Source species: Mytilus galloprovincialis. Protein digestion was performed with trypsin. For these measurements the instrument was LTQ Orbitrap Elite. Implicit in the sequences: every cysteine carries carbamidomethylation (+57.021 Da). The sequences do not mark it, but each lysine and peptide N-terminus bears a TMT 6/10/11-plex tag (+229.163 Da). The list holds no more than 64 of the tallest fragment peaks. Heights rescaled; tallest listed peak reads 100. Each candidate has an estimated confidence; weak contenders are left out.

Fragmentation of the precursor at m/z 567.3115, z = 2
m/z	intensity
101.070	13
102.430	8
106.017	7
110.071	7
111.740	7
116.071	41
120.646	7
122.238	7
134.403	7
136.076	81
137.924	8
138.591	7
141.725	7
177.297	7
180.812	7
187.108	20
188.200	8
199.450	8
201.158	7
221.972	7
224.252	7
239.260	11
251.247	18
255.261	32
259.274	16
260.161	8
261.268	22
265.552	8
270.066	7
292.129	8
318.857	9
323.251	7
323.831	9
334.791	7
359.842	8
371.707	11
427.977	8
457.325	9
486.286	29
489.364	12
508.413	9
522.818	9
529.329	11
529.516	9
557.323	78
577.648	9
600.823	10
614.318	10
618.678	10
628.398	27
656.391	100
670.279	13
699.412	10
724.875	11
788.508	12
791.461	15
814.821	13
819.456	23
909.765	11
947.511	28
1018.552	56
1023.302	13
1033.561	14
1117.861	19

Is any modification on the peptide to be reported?
No, none.

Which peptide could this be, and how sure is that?
GAAGAVYQAP [99%]

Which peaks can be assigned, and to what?
116.071: y1+; 187.108: y2+; 486.286: b4+; 557.323: b5+; 656.391: b6+; 819.456: b7+; 947.511: b8+; 1018.552: b9+; 529.329: a5+; 628.398: a6+; 791.461: a7+; 292.129: YQ internal; 101.070: immonium Q; 136.076: immonium Y

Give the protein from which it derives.
Collagen, type IV, alpha (MGAL_10B056450, A0A8B6EZ83), residues 264 to 273.

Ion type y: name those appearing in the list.
y1 and y2.

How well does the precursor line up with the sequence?
The computed m/z is 567.3113; the error is therefore +0.4 ppm.